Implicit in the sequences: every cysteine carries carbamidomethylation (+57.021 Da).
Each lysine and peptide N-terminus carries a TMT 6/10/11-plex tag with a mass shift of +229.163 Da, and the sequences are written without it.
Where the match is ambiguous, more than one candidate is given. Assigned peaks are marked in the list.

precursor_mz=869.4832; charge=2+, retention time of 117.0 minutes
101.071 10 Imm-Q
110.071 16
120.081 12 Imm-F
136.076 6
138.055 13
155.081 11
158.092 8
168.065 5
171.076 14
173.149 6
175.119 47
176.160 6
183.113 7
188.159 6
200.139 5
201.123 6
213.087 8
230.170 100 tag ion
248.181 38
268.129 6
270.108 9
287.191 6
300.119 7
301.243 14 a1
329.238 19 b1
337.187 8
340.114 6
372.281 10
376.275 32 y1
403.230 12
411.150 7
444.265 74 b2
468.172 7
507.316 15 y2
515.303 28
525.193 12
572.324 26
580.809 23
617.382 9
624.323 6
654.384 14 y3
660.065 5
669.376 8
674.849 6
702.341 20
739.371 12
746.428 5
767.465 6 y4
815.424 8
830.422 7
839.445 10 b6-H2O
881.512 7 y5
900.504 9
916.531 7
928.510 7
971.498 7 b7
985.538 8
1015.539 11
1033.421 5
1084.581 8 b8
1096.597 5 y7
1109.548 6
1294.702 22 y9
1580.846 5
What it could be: {"VDPTSQNLFMK": 0.99}
Mods: only the fixed ones; Precursor error: -1.1 ppm; Intensity explained: 41%; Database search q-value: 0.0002; Protein's organism: Mus musculus; Order taken from the database: P3-T4, S5-Q6
Another precursor seems to contribute: SRTEQLTDSTEISLLPSDIDR (3+), giving y1 175.119, y3 403.230, y6 702.341, y7 815.424, y8 928.510, y9 1015.539

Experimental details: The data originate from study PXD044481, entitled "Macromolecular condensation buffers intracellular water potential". Species of origin: Mus musculus. Sample details: material: primary lung fibroblasts; tmt channels: control, hypoosmotic, hyperosmotic, low temperature, high temperature (duplicates) mixed in one run. Cleavage enzyme: trypsin. For these measurements the instrument was Q Exactive and fragmentation was done by HCD.